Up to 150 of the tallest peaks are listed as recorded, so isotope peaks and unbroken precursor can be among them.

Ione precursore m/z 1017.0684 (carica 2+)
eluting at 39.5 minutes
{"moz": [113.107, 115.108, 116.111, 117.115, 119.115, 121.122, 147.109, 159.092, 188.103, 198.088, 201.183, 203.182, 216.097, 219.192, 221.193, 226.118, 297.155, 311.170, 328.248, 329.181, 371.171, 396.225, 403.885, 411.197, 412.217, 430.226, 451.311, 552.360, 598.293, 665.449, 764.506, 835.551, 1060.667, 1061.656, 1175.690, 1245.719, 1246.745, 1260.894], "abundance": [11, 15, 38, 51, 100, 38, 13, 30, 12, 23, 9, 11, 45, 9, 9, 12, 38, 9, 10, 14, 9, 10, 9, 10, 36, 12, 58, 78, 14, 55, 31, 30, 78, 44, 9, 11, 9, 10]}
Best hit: NTLTWTAANPQAVITK(+304.21), 0.99
Modifications: an iTRAQ 8-plex tag on K16
Formula: C84[13C]7H149N24[15N]O27
Precursor mass error: -1.8 ppm
Cleavages seen: 10 of 15
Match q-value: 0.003
Observed mass: 2032.122 Da
Order not shown by the fragments: N1-T2, W5-A7, A8-N9, P10-Q11
Annotated peaks: reporter 113.107 | reporter 115.108 | reporter 116.111 | reporter 117.115 | reporter 119.115 | reporter 121.122 | Imm-W 159.092 | a2 188.103 | b2-H2O 198.088 | b2 216.097 | int. PQ 226.118 | int. PQA 297.155 | b3-H2O 311.170 | b3 329.181 | int. PQAV 396.225 | int. ANPQ 411.197 | b4-H2O 412.217 | b4 430.226 | y1 451.311 | y2 552.360 | b5-H2O 598.293 | y3 665.449 | y4 764.506 | y5 835.551 | y7 1060.667 | y9 1245.719

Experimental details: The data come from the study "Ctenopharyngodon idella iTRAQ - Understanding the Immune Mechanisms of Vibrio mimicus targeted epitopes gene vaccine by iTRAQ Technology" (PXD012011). The sample derives from Ctenopharyngodon idella. Protein extraction, trypsin digestion, iTRAQ 8-plex labelling (119, 121), strong cation exchange fractionation into 12 fractions, C18 desalting, nano-LC-MS/MS. Cleavage enzyme: trypsin. Instrument: Q Exactive.